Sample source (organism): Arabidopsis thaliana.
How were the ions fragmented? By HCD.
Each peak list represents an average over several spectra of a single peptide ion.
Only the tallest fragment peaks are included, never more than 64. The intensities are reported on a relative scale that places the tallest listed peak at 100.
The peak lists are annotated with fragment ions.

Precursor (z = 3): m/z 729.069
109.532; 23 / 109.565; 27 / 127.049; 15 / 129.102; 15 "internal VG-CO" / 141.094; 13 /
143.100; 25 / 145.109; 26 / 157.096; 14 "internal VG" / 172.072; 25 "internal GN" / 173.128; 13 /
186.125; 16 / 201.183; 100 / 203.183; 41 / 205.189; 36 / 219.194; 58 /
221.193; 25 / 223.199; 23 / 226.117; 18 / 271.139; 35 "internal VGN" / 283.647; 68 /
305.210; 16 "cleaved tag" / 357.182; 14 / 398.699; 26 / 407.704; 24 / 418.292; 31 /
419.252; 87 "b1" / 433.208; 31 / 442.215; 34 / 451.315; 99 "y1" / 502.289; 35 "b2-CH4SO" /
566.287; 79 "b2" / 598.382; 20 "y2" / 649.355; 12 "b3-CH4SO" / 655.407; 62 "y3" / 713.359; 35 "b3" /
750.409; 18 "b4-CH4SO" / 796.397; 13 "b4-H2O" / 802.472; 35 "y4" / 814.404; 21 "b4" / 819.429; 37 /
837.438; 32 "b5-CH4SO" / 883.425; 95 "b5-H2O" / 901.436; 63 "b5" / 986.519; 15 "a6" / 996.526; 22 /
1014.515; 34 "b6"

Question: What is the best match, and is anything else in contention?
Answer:
1) [iTRAQ8plex]-NM[Oxidation]FTSIVGNVFGFK[iTRAQ8plex] (0.99)